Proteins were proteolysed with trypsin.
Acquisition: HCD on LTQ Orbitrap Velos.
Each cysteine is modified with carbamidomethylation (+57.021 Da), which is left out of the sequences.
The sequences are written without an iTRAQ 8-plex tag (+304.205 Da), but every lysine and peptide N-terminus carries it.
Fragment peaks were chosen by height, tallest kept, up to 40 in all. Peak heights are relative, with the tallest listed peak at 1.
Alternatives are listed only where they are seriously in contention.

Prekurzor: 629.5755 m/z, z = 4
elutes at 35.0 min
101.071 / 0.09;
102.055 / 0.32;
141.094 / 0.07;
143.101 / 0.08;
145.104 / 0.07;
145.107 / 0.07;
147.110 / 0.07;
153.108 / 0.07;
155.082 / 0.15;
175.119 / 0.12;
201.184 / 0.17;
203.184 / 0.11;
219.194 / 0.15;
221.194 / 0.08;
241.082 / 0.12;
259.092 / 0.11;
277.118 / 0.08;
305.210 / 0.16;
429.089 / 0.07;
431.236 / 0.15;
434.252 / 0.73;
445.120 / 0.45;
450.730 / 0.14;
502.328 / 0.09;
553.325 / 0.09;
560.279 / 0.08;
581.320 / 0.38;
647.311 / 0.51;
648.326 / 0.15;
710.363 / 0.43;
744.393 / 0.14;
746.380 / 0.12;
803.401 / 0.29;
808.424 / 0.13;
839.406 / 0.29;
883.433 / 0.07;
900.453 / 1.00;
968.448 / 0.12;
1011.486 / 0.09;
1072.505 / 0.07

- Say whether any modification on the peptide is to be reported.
  Nope.

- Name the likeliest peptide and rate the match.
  {"EFEEESKQPGVSEQQR": "99%"}

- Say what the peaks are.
  101.071 → imm. Q
102.055 → imm. E
155.082 → int(PG)
175.119 → y(1)
241.082 → int(EE-18)
259.092 → int(EE)
277.118 → int(FE)
305.210 → whole tag
431.236 → y(3)
434.252 → b(1)
450.730 → y(8)^2
553.325 → a(2)
560.279 → y(4)
581.320 → b(2)
647.311 → y(5)
710.363 → b(3)
744.393 → b(7)^2
746.380 → y(6)
803.401 → y(7)
808.424 → b(8)^2
839.406 → b(4)
883.433 → y(8)-17
900.453 → y(8)
968.448 → b(5)
1011.486 → y(9)-17